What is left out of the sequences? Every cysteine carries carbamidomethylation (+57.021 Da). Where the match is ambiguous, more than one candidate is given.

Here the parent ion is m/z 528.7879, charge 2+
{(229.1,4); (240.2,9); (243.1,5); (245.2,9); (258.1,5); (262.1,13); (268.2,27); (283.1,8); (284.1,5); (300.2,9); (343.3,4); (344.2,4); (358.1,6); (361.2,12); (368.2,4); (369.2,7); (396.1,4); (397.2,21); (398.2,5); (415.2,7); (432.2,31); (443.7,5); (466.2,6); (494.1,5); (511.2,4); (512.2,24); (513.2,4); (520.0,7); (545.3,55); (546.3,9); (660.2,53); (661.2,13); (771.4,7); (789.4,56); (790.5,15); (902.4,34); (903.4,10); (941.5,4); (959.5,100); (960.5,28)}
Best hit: PGLEDLAVSR
Probability correct: 99%
Theoretical neutral mass: 1055.5611 Da; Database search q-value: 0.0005; Source protein: Methionine--tRNA ligase (metG, P37465); Residues: 211-220; Observed mass: 1055.561 Da
Fragment ions:
mz,ion
240.2,a3
262.1,y2
268.2,b3
343.3,y3-H2O
344.2,y3-NH3
361.2,y3
369.2,a4
397.2,b4
398.2,b4 isotope
415.2,y4-NH3
432.2,y4
494.1,b5-H2O
512.2,b5
513.2,b5 isotope
520.0,p-H2O^2+
545.3,y5
546.3,y5 isotope
660.2,y6
661.2,y6 isotope
771.4,y7-H2O
789.4,y7
790.5,y7 isotope
902.4,y8
903.4,y8 isotope
941.5,y9-H2O
959.5,y9
960.5,y9 isotope

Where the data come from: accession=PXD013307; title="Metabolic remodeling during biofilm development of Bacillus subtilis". Organism: Bacillus subtilis subsp. subtilis NCIB 3610 = ATCC 6051 = DSM 10. For digestion, trypsin was used. How were the ions fragmented? By HCD. Fragment tolerance: 0.5 m/z.